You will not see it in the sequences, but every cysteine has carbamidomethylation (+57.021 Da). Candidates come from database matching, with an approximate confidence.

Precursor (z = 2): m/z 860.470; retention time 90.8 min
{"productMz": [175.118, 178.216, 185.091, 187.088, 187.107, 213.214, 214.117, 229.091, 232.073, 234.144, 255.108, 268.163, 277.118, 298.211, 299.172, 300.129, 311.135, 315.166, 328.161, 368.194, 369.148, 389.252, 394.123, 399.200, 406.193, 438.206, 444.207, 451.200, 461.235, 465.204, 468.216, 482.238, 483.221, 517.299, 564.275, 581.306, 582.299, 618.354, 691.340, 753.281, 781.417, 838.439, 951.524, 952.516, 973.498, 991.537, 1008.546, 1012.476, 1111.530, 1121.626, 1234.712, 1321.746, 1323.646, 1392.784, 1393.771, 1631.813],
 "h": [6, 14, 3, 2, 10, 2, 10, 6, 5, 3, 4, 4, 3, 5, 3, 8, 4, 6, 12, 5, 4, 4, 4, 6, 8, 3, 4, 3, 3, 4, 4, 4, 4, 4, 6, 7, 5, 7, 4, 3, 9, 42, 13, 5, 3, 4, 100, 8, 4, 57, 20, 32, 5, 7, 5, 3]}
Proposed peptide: VNNASLIGLGYTQTLR
How sure: firm
Elemental formula: C75H126N22O24; Monoisotopic mass: 1718.9315 Da; Intensity explained: 68%; Bond coverage: 12 of 15; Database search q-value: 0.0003; Organism: Homo sapiens
Fragment annotation:
  175.118 y1
  214.117 b2
  229.091 int(NN)
  300.129 int(NNA)
  311.135 b3-NH3
  328.161 b3
  389.252 y3
  399.200 b4
  468.216 b5-H2O
  581.306 b6-H2O
  618.354 y5
  781.417 y6
  838.439 y7
  951.524 y8
  1008.546 y9
  1121.626 y10
  1234.712 y11
  1321.746 y12
  1392.784 y13

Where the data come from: The sample comes from Homo sapiens. Sample details: material: retinal pigment epithelium, organelle-enriched fraction; clinical group: no AMD (Minnesota Grading System stage 1). The protease used was trypsin. Mass spectrometer: Orbitrap Fusion Lumos.